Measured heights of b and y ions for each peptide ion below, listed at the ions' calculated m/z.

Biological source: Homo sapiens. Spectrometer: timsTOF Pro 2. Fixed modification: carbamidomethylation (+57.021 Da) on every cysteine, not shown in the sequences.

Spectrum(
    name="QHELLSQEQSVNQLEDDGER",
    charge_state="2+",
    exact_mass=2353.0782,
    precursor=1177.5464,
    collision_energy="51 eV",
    mz=[833.364, 720.279, 621.336, 508.251, 395.167, 361.183],
    I=[655, 999, 763, 560, 580, 648],
    ann=["y7", "y6", "b5", "b4", "b3", "y3"]
)

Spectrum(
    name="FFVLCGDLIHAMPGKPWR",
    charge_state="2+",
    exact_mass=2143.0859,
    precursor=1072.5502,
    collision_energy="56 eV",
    mz=[1305.725, 1192.641, 1079.557, 1065.544, 952.460, 942.498, 871.461, 839.376, 740.420, 507.297, 458.251, 295.144],
    I=[614, 669, 449, 816, 843, 917, 596, 403, 742, 614, 999, 962],
    ann=["y11", "y10", "y9", "b9", "b8", "y8", "y7", "b7", "y6", "b4", "y3", "b2"]
)

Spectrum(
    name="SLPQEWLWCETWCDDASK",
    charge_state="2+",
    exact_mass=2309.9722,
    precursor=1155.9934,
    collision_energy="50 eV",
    mz=[1570.630, 1457.546, 1329.593, 1271.467, 1200.551, 1111.436, 1040.520, 982.393, 881.346, 854.441, 741.357, 695.266, 555.277, 535.236, 420.209, 305.182],
    I=[420, 303, 227, 235, 201, 231, 272, 454, 379, 999, 272, 454, 492, 617, 670, 500],
    ann=["y12", "y11", "b10", "y10", "b9", "y9", "b8", "y8", "y7", "b7", "b6", "y6", "b5", "y5", "y4", "y3"]
)

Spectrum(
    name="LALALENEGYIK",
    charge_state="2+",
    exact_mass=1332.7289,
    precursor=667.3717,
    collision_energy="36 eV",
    mz=[1220.652, 1149.615, 1036.531, 965.494, 852.410, 723.367, 611.376, 609.324, 482.334, 480.282, 298.213],
    I=[246, 24, 297, 999, 178, 108, 257, 175, 275, 262, 351],
    ann=["y11", "y10", "y9", "y8", "y7", "y6", "b6", "y5", "b5", "y4", "b3"]
)

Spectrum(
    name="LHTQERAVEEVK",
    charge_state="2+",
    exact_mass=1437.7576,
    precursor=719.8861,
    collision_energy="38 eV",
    mz=[1292.659, 1188.622, 1087.574, 1064.548, 836.437, 603.335, 375.224, 352.198, 251.150],
    I=[315, 472, 405, 480, 260, 440, 417, 826, 999],
    ann=["b11", "y10", "y9", "b9", "b7", "y5", "y3", "b3", "b2"]
)

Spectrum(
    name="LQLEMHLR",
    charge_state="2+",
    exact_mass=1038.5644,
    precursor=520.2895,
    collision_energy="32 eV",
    mz=[926.488, 798.429, 685.345, 556.302, 425.262],
    I=[394, 908, 474, 999, 742],
    ann=["y7", "y6", "y5", "y4", "y3"]
)

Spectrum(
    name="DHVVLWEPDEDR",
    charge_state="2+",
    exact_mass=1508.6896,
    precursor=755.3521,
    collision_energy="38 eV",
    mz=[1059.474, 976.489, 946.390, 760.311, 631.268, 253.093],
    I=[629, 91, 999, 454, 818, 992],
    ann=["y8", "b8", "y7", "y6", "y5", "b2"]
)

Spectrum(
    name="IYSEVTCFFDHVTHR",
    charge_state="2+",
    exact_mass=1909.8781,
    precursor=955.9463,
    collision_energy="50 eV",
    mz=[1634.738, 1547.706, 1498.667, 1418.663, 1319.595, 1218.547, 1058.517, 1000.444, 911.448, 764.380, 693.345, 649.353, 592.298, 512.294, 493.229, 413.226, 364.187, 312.178, 277.155],
    I=[303, 114, 525, 241, 237, 464, 379, 350, 417, 573, 383, 862, 445, 455, 999, 535, 445, 346, 824],
    ann=["y13", "y12", "b12", "y11", "y10", "y9", "y8", "b8", "y7", "y6", "b6", "y5", "b5", "y4", "b4", "y3", "b3", "y2", "b2"]
)

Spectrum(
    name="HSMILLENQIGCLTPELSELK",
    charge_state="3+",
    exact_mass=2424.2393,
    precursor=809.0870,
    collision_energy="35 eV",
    mz=[1246.635, 1236.641, 1189.613, 1179.619, 1066.535, 916.499, 824.433, 815.451, 718.398, 695.391, 590.313, 582.307, 533.771, 469.742, 469.223, 412.720, 408.229, 356.139],
    I=[119, 385, 342, 190, 433, 252, 300, 490, 400, 281, 638, 461, 828, 609, 547, 999, 447, 733],
    ann=["y11", "b11", "y10", "b10", "b9", "y8", "b7", "y7", "y6", "b6", "b10++", "b5", "b9++", "b8++", "b4", "b7++", "y7++", "b3"]
)

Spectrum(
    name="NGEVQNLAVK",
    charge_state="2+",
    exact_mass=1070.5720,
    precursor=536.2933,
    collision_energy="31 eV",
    mz=[957.536, 900.515, 771.472, 672.404, 544.345, 430.302, 317.218],
    I=[473, 579, 473, 768, 999, 703, 680],
    ann=["y9", "y8", "y7", "y6", "y5", "y4", "y3"]
)

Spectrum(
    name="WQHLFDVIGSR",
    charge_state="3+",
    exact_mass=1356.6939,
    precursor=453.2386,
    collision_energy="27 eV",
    mz=[926.452, 906.504, 827.383, 793.420, 646.352, 565.288, 531.325, 520.272, 452.204, 432.257, 414.195, 319.172, 315.145],
    I=[194, 236, 472, 160, 279, 336, 999, 406, 170, 857, 575, 384, 330],
    ann=["b7", "y8", "b6", "y7", "y6", "b4", "y5", "b8++", "b3", "y4", "b6++", "y3", "b2"]
)

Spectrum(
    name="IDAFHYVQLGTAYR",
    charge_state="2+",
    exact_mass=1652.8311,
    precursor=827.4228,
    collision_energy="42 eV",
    mz=[1354.690, 1207.622, 1070.563, 974.473, 907.500, 846.414, 808.431, 747.346, 680.373, 584.283, 567.289, 510.267, 447.224, 409.219],
    I=[179, 253, 560, 30, 999, 452, 560, 331, 267, 388, 219, 216, 64, 236],
    ann=["y11", "y10", "y9", "b8", "y8", "b7", "y7", "b6", "y6", "b5", "y5", "y4", "b4", "y3"]
)

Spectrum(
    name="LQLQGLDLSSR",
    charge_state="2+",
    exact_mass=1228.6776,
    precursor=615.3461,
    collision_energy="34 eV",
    mz=[1116.601, 1055.573, 988.542, 875.458, 747.400, 690.378, 653.398, 577.294, 349.183],
    I=[535, 129, 840, 711, 482, 646, 576, 999, 752],
    ann=["y10", "b10", "y9", "y8", "y7", "y6", "b6", "y5", "y3"]
)